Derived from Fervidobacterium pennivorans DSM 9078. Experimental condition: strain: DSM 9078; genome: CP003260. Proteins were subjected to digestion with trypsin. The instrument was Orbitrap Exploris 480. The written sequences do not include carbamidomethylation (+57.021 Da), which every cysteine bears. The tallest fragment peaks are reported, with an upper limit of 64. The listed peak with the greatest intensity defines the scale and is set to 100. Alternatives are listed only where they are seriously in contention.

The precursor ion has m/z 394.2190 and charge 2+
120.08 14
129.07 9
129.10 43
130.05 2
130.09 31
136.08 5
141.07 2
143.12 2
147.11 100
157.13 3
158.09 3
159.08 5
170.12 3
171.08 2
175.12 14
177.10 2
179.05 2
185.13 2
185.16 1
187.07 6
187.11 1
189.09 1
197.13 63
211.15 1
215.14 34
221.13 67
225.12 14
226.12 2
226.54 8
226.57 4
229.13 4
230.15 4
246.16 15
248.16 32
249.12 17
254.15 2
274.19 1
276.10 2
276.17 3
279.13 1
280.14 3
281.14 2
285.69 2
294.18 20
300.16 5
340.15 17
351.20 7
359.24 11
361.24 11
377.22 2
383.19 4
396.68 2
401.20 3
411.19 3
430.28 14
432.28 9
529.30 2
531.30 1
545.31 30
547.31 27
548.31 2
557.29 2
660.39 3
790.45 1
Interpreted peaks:
- 158.09: y1-NH3
- 175.12: y1
- 215.14: a2
- 225.12: b2-H2O
- 229.13: y2-NH3
- 246.16: y2
- 300.16: IDA internal
- 340.15: b3-H2O
- 359.24: y3
- 411.19: b4-H2O
- 430.28: y4
- 545.31: y5
Leading candidate: EIDAIAR
Probability: 0.75
Other possibilities: ELDAIAR (prob. 0.25)
These differ only by I and L, which have the same mass.
Precursor neutral mass: 786.423 Da